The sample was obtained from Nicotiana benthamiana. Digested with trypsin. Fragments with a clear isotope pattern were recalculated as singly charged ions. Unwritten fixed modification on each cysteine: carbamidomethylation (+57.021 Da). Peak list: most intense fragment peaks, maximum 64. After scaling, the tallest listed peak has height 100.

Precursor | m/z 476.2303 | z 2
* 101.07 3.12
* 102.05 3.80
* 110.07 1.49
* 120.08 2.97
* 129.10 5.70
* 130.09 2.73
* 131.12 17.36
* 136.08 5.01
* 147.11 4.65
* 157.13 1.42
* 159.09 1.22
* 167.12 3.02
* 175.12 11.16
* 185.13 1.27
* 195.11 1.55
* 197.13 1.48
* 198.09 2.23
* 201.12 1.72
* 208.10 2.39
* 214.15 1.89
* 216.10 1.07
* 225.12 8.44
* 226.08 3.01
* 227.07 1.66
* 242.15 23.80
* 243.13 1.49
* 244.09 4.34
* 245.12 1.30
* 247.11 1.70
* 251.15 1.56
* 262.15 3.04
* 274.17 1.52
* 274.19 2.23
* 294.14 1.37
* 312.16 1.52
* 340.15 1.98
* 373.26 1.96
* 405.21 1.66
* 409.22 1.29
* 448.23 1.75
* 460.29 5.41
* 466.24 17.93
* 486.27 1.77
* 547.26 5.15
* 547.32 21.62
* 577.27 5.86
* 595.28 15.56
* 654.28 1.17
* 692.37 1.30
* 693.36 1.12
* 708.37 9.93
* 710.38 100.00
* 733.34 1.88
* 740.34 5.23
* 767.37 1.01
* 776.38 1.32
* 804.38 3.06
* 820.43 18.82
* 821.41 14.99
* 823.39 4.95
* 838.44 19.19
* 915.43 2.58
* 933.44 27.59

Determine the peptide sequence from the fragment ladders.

Precursor: m/z 476.2303; charge: 2+; neutral mass: 950.446 Da.

For the y series, read from the C-terminus and start from water plus a proton (19.018):
y1 175.12: +156.10 = R
y2 262.15: +87.03 = S
y3 409.22: +147.07 = F
y4 466.24: +57.02 = G
y5 595.28: +129.04 = E
y6 708.37: +113.09 = L/I
y7 823.39: +115.02 = D
Delta mass, final y ion to intact peptide (MH+): 128.06 = Q

The match is QDLEGFSR (calculated mass 950.446 Da). Caveat: nothing in these steps tells L from I.

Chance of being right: 0.99
Peak assignments: 101.07 [a1] | 102.05 [imm. E] | 120.08 [imm. F] | 175.12 [y1] | 216.10 [a2] | 226.08 [b2-H2O] | 227.07 [b2-NH3] | 244.09 [b2] | 245.12 [y2-NH3] | 262.15 [y2] | 340.15 [b3-NH3] | 409.22 [y3] | 448.23 [y4-H2O] | 466.24 [y4] | 577.27 [y5-H2O] | 595.28 [y5] | 708.37 [y6] | 823.39 [y7]